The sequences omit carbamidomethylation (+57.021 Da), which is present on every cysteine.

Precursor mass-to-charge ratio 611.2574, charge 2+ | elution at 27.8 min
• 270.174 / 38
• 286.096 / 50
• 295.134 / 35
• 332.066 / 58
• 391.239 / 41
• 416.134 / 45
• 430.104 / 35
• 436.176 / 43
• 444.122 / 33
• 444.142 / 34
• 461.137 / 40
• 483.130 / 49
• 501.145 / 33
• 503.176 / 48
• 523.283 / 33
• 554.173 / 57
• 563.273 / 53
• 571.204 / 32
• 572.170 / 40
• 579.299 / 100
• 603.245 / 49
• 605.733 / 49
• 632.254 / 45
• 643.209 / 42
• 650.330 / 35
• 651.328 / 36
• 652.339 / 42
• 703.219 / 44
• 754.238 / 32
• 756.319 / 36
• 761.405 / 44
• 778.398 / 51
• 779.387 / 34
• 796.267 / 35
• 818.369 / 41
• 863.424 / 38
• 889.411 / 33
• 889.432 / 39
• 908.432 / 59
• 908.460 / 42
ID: AY(+79.97)EQAGMMLK
P(correct): 90%
Other possibilities: none
Molecular formula: C49H81N12O18PS2; Monoisotopic mass: 1220.4971 Da; Error: +2.6 ppm; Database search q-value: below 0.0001; Species: Homo sapiens; Observed mass: 1220.500 Da; Stretches of unproven order: A1-E3, G6-M7, M8-K10
What each peak is: 391.239 y3, 444.122 b3, 554.173 b4-H2O, 572.170 b4, 579.299 y5, 643.209 b5, 650.330 y6, 778.398 y7, 889.432 y8-H2O

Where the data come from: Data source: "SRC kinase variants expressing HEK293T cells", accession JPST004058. Taxonomy: Homo sapiens. Sample conditions: strain: HEK293T; material: cell lysate; extract: TiO2 phosphopeptide enrichment. The sample was digested using trypsin.